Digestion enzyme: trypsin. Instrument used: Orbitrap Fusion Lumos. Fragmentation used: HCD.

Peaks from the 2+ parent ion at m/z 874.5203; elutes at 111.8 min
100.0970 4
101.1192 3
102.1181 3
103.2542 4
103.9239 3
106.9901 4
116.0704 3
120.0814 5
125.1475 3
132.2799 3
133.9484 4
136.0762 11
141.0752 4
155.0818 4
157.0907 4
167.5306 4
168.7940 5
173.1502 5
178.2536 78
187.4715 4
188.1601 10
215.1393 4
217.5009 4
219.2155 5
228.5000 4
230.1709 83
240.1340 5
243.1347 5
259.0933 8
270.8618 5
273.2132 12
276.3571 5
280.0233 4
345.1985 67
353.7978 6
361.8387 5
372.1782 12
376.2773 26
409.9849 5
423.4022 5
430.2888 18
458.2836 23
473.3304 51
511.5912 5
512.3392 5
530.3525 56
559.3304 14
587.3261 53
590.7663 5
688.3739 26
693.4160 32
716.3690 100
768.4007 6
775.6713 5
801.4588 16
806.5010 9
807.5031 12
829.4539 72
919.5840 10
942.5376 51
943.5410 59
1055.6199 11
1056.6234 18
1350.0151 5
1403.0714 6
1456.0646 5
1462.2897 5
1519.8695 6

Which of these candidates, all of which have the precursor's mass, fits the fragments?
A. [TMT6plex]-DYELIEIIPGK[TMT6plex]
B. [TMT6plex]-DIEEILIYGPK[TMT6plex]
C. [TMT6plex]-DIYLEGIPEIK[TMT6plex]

Option B.

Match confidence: 99%
Marked peaks: 376.2773 y1, 473.3304 y2, 530.3525 y3, 693.4160 y4, 806.5010 y5, 919.5840 y6, 345.1985 b1, 458.2836 b2, 587.3261 b3, 716.3690 b4, 829.4539 b5, 942.5376 b6, 1055.6199 b7, 512.3392 y3-H2O, 430.2888 a2, 559.3304 a3, 688.3739 a4, 801.4588 a5, 155.0818 internal GP, 215.1393 internal IE-CO, 243.1347 internal IE, 259.0933 internal EE, 372.1782 internal IEE, 136.0762 imm Y, 230.1709 whole tag, 943.5410 b6 isotope